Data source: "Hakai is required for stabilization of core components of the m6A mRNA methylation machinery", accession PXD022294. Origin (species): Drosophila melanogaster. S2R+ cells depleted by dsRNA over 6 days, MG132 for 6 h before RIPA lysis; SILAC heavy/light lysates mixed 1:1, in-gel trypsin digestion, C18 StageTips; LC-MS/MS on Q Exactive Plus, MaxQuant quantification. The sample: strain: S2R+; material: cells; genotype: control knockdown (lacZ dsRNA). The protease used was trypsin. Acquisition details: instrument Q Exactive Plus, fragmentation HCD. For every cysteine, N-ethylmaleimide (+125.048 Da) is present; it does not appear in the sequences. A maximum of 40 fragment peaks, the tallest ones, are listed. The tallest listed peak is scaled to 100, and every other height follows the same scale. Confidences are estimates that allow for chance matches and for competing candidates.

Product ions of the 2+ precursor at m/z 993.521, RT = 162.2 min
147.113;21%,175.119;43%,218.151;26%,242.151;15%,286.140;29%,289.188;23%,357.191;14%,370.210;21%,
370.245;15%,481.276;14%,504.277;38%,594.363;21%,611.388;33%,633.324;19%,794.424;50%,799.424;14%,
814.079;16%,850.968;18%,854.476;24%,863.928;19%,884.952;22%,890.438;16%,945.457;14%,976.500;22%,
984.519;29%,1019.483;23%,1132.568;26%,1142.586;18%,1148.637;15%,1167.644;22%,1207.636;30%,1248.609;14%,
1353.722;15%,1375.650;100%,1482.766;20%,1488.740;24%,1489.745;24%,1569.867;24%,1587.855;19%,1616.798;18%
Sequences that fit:
  KLQQIGADIEAWESQAAK	0.99
Modified residues: none
Explained intensity: 65%
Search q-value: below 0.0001
Source protein: Lysine-specific demethylase 5 (Kdm5, Q9VMJ7)
Observed mass: 1985.027 Da
Residues whose order the peaks leave open: K1-Q3, G6-D8, S14-Q15
Labelled peaks: 147.113 y1, 218.151 y2, 289.188 y3, 504.277 y5, 633.324 y6, 890.438 y8, 1019.483 y9, 1132.568 y10, 1375.650 y13, 1488.740 y14, 1616.798 y15, 370.245 b3, 611.388 b5, 854.476 b8, 1167.644 b11, 1353.722 b12, 1482.766 b13, 884.952 b16^2, 863.928 y16-18^2, 481.276 b4-17, 594.363 b5-17, 984.519 p-18^2, 242.151 int. LQ, 370.210 int. LQQ, 1489.745 y14+i